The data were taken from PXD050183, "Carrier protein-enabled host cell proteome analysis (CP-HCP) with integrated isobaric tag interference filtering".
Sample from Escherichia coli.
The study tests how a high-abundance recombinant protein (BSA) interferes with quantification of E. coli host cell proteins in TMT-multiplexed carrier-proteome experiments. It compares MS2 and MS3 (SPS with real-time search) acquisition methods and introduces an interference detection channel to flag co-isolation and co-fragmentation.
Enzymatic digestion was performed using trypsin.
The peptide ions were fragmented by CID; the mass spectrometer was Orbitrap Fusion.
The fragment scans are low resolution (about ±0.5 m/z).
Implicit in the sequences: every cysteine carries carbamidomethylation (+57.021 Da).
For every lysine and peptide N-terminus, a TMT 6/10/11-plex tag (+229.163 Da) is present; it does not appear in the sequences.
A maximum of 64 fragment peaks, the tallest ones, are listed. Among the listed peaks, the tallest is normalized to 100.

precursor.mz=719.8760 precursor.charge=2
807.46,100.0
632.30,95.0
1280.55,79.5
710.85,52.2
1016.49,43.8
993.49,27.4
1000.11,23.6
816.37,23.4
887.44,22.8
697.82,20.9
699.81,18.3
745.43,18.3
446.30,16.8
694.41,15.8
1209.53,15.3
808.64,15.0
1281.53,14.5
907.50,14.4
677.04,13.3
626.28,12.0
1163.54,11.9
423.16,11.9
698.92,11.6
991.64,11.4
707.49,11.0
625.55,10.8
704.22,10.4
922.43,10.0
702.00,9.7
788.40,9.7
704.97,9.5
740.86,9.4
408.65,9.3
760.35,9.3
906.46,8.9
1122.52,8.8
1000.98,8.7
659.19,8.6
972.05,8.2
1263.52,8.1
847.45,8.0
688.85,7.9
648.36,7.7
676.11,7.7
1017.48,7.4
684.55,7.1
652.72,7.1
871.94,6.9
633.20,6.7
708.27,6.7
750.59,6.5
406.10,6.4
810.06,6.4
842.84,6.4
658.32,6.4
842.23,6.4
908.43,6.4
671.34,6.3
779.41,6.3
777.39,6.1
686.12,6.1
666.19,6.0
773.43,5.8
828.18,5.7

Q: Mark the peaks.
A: y3-NH3 at 406.10, y3 at 423.16, b2 at 446.30, b4 at 632.30, b4 13C at 633.20, y6 at 694.41, precursor-H2O^2 at 710.85, b5 at 745.43, a6 at 788.40, y7 at 807.46, y7 13C at 808.64, b6 at 816.37, b7 at 887.44, y8 at 922.43, y9 at 993.49, b8 at 1016.49, b8 13C at 1017.48, y10 at 1122.52, b9 at 1163.54

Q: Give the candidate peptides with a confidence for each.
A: SEADIAAEFTR [99%]

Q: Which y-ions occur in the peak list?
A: y3, y6, y7, y8, y9 and y10.

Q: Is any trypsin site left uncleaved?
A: Zero missed sites.

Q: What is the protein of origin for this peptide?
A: Hexitol phosphatase A (hxpA, P77625), residues 60 to 70.